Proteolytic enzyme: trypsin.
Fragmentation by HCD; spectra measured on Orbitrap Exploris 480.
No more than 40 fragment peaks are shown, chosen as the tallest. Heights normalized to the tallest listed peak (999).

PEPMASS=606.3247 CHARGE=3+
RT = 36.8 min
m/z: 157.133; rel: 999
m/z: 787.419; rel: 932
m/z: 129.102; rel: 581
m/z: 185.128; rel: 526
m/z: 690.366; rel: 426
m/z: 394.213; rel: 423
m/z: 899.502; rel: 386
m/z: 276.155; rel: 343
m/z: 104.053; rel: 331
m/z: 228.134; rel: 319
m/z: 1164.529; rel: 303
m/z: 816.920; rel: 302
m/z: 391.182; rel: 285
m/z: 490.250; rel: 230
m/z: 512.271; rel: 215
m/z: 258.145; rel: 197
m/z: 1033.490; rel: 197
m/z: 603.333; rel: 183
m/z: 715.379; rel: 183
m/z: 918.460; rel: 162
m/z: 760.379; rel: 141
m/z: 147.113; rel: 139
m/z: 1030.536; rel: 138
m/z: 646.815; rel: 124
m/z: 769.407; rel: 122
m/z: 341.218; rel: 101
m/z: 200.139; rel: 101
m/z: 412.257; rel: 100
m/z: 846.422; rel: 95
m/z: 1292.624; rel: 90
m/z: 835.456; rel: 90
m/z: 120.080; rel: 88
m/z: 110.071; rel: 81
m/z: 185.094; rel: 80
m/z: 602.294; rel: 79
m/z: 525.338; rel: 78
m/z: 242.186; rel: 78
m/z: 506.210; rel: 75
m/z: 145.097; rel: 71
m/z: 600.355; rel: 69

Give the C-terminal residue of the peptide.
K = lysine.

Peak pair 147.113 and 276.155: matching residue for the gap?
Spacing 129.042 -> glutamate (E), residue mass 129.043.

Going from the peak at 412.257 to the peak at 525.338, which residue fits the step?
Here the gap is 113.081, a match for leucine or isoleucine (L/I) with its residue mass of 113.084.

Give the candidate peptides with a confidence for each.
ALLNLKMDMPSLVDEK (confidence 0.99)

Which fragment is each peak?
imm M = 104.053, y1-18 = 129.102, y1 = 147.113, a2 = 157.133, b2 = 185.128, internal LN-28 = 200.139, internal LN = 228.134, internal LK = 242.186, y2-18 = 258.145, y2 = 276.155, internal LLN = 341.218, y3 = 391.182, y7^2 = 394.213, b4 = 412.257, y4 = 490.250, internal KMDM = 506.210, internal PSLVD = 512.271, b5 = 525.338, y5 = 603.333, y11^2 = 646.815, y6 = 690.366, y13^2 = 760.379, y7-18 = 769.407, y7 = 787.419, y14^2 = 816.920, b8 = 899.502, y8 = 918.460, b9 = 1030.536, y9 = 1033.490, y10 = 1164.529, y11 = 1292.624

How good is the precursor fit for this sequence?
Theoretical m/z = 606.3231, thus error = +2.7 ppm.

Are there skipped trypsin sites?
n = 1; after K6.

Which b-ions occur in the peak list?
b2, b4, b5, b8 and b9.

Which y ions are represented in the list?
y1, y2, y3, y4, y5, y6, y7, y8, y9, y10, y11, y13 and y14.